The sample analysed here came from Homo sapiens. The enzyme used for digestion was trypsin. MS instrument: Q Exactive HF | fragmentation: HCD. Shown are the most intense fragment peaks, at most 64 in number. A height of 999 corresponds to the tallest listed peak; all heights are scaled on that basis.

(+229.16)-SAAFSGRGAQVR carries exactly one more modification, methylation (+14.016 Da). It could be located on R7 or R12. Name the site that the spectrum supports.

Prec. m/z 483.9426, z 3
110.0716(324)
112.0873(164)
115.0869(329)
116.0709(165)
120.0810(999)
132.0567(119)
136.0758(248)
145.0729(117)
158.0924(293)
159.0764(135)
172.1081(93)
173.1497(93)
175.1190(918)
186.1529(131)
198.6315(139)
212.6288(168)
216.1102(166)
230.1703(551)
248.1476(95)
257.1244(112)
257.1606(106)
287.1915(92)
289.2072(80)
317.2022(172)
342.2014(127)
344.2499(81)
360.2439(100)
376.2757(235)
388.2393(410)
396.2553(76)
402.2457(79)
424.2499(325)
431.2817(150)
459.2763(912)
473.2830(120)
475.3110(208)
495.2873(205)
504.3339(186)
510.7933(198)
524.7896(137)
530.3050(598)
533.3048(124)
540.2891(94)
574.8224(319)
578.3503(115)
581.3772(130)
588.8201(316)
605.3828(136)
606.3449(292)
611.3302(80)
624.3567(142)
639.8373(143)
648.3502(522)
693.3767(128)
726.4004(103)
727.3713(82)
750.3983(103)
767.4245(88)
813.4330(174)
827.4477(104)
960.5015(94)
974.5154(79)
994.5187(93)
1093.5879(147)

The assignment to R7 agrees with y1 at 175.1190, y5 at 530.3050 and b10 2+ at 588.8201, while the assignment to R12 does not. The modification lies on R7, hence (+229.16)-SAAFSGR(+14.02)GAQVR.

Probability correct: 90%
Interpreted peaks: 112.0873 -> R-NH3 immonium; 120.0810 -> F immonium; 158.0924 -> y1-NH3; 175.1190 -> y1; 230.1703 -> tag ion; 257.1244 -> internal GAQ; 257.1606 -> y2-NH3; 289.2072 -> a1; 317.2022 -> b1; 342.2014 -> y6-NH3 2+; 360.2439 -> a2; 388.2393 -> b2; 402.2457 -> y3; 431.2817 -> a3; 459.2763 -> b3; 473.2830 -> y4; 524.7896 -> b9 2+; 530.3050 -> y5; 578.3503 -> a4; 588.8201 -> b10 2+; 606.3449 -> b4; 693.3767 -> b5; 750.3983 -> b6; 827.4477 -> y8-NH3; 960.5015 -> b8-NH3; 974.5154 -> y9-NH3